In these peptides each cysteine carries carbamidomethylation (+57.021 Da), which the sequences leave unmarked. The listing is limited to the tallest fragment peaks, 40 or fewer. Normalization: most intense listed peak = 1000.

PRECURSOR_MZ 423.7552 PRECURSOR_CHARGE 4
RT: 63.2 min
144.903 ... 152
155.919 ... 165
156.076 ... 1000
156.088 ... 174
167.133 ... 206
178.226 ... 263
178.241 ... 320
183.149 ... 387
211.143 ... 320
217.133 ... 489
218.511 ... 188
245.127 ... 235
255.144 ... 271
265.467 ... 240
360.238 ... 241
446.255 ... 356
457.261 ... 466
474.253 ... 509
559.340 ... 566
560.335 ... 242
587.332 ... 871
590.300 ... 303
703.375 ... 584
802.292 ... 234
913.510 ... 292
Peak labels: [(156.08, "y1"), (255.14, "y2"), (474.25, "b4"), (587.33, "b5"), (446.26, "a4"), (559.34, "a5")]
Rank 1: MRSVLISLKQAPLVH
Confidence in the match: 90%
Backbone bonds with an ion: 4 of 14 | Organism: Mus musculus | Neutral mass: 1690.992 Da

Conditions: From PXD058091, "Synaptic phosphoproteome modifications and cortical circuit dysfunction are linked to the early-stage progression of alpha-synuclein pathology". Organism: Mus musculus. Experimental condition: strain: C57; material: sensorimotor cortex homogenate; treatment: alpha-synuclein preformed fibrils; time: 3 months post-injection; extract: phosphopeptide enrichment (PolyMAC). The peptides come from proteins digested with trypsin. The measurements used Orbitrap Fusion Lumos as the mass spectrometer and HCD for fragmentation.